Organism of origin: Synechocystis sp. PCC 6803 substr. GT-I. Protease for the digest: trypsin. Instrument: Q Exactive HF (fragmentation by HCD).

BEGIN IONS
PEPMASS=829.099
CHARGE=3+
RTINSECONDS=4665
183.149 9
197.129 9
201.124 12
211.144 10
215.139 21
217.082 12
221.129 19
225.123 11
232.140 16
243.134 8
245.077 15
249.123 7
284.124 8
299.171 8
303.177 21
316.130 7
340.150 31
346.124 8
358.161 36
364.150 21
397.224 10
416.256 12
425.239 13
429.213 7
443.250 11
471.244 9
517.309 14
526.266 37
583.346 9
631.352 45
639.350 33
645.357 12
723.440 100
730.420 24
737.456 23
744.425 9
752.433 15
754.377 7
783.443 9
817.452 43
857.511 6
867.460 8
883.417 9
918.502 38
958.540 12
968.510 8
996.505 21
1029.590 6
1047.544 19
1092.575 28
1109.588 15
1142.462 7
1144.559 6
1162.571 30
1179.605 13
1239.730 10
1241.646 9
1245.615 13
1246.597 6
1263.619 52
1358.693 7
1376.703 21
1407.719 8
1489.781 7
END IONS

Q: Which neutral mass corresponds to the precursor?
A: From (m/z − 1.00728) × 3 we get 2484.275 Da.

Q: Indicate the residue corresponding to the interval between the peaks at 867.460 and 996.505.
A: Taking the difference yields 129.045, in agreement with glutamate (E), residue mass 129.043.

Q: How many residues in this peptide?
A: Its length is 22 residues.

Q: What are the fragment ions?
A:
y2: 232.14
y3: 303.18
y5: 517.31
y6: 631.35
y7: 730.42
y8: 817.45
y9: 918.50
y10: 1047.54
y11: 1162.57
y12: 1263.62
y13: 1376.70
y14: 1489.78
b2: 243.13
b3: 358.16
b4: 471.24
b7: 867.46
b8: 996.51
b9: 1109.59
y11-H2O: 1144.56
y12-H2O: 1245.62
y12-NH3: 1246.60
y13-H2O: 1358.69
b2-H2O: 225.12
b3-H2O: 340.15
a2: 215.14
a4: 443.25
a8: 968.51
int. IP-CO: 183.15
int. IP: 211.14
int. TD: 217.08
int. DE: 245.08
int. WE: 316.13
int. TDE: 346.12
int. PLW: 397.22
int. LWE: 429.21
int. PLWE: 526.27
int. PLWEI: 639.35
int. PLWEII: 752.43

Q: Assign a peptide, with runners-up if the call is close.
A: ELDIPLWEIITDETSVNTLAGR
Confidence: 99%

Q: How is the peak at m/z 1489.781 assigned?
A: The identity of the m/z 1489.781 peak is y14: the last 14 residues (IITDETSVNTLAGR), charge 1+.